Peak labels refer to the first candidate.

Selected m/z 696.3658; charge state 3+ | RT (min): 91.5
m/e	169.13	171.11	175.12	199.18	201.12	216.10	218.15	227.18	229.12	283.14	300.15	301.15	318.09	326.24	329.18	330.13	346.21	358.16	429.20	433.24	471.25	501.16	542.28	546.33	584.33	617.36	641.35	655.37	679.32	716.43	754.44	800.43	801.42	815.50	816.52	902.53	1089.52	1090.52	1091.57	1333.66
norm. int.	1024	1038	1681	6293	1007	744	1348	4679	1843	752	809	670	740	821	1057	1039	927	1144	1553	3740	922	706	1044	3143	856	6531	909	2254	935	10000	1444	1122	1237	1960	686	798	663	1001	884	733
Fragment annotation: [(218.15, "y2"), (346.21, "y3"), (433.24, "y4"), (546.33, "y5"), (617.36, "y6"), (716.43, "y7"), (815.50, "y8"), (902.53, "y9"), (1333.66, "y13"), (227.18, "b2"), (326.24, "b3"), (584.33, "b5"), (655.37, "b6"), (754.44, "b7"), (201.12, "y2-NH3"), (329.18, "y3-NH3"), (199.18, "a2"), (171.11, "AV internal"), (216.10, "SQ internal"), (229.12, "VE internal"), (283.14, "NSV-H2O internal"), (300.15, "EAV internal"), (301.15, "NSV internal"), (318.09, "SDD internal"), (330.13, "EEA internal"), (358.16, "VEE internal"), (429.20, "VEEA internal")]
What it could be: {"LIVEEAVSDDNSVVALSQAK": "firm, 99%"}
Modified residues: none
Molecular formula: C89H151N23O34
Precursor mass error: -1.8 ppm
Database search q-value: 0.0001
Source protein: vesicle-fusing ATPase (ter94, Q2V0H5)
Protein positions: 24-43
Taxon: Bombyx mori
Measured neutral mass: 2086.076 Da
Residues the ladder does not order: S8-N11, A19-K20

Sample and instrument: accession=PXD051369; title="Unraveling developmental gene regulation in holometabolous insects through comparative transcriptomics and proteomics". Sample: Bombyx mori. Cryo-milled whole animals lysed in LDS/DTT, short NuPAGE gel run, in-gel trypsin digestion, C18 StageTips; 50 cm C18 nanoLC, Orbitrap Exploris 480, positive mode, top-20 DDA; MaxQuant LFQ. Experimental condition: material: whole animal; time: egg, freshly laid (white); stage: egg. Enzymatic digestion was performed using trypsin. Spectra were recorded on Orbitrap Exploris 480 using HCD fragmentation.